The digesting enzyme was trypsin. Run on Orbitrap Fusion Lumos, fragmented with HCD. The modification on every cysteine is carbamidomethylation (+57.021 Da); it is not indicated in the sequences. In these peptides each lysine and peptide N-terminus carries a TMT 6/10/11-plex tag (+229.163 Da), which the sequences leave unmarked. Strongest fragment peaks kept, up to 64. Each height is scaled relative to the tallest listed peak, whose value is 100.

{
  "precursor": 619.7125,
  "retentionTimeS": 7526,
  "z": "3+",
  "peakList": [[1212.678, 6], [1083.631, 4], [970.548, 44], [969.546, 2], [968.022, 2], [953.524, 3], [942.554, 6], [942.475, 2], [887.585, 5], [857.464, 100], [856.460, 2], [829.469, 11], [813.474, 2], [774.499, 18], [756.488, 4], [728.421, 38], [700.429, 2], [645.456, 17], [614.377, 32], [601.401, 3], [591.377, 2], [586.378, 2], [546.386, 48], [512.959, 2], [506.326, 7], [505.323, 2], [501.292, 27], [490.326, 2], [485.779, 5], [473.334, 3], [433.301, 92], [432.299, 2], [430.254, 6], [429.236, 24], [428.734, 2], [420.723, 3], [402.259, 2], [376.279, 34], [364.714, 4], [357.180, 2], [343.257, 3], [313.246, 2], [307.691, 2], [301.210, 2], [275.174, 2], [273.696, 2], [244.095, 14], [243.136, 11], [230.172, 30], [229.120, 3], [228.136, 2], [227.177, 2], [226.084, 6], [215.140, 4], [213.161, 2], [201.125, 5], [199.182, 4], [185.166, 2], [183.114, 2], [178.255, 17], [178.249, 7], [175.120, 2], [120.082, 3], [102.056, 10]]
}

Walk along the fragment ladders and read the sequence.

The uncharged mass of the precursor at m/z 619.7125 (3+) is 1856.116 Da.

For the y series, read from the C-terminus and start from water plus a proton (19.018):
y1 376.279: +357.261 = K(+229.16)
y2 433.301: +57.022 = G
y3 546.386: +113.085 = L/I
y4 645.456: +99.070 = V
y5 774.499: +129.043 = tentatively E
y6 887.585: +113.086 = L/I
MH+ - last y ion: 969.54 = a gap of unknown composition

b ladder, starting at 1.007 for a proton, read from the N-terminus:
b1 301.210: +300.203 = A with the terminal +229.16
b2 430.254: +129.044 = E
b3 501.292: +71.038 = A
b4 614.377: +113.085 = L/I
b5 728.421: +114.044 = N
b6 857.464: +129.043 = E
b7 970.548: +113.084 = L/I
b8 1083.631: +113.083 = L/I
b9 1212.678: +129.047 = tentatively E

Reading, N- to C-terminus: AEALNELL(129.047 Da)VLGK (unresolved stretches are given as masses). Leu and Ile weigh the same, so both are written L.

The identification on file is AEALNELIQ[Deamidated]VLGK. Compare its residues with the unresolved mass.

Gap 129.047 -> Q[Deamidated] (129.043)
The whole peptide comes to 1856.102 Da, against 1856.116 measured.

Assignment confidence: very high
Identified fragments:
- 102.056: imm E
- 185.166: internal-VL-CO
- 199.182: internal-LI-CO
- 201.125: internal-Q[Deamidated]V-CO
- 213.161: internal-VL
- 215.140: internal-EL-CO
- 226.084: internal-NE-H2O
- 227.177: internal-LI
- 228.136: internal-LN
- 229.120: internal-Q[Deamidated]V
- 230.172: whole tag
- 243.136: internal-EL
- 244.095: internal-NE
- 273.696: y3^2+
- 301.210: b1
- 357.180: internal-LNE
- 376.279: y1
- 402.259: a2
- 430.254: b2
- 433.301: y2
- 501.292: b3
- 546.386: y3
- 586.378: a4
- 614.377: b4
- 645.456: y4
- 700.429: a5
- 728.421: b5
- 774.499: y5
- 829.469: a6
- 857.464: b6
- 887.585: y6
- 942.554: a7
- 953.524: b7-NH3
- 970.548: b7
- 1083.631: b8
- 1212.678: b9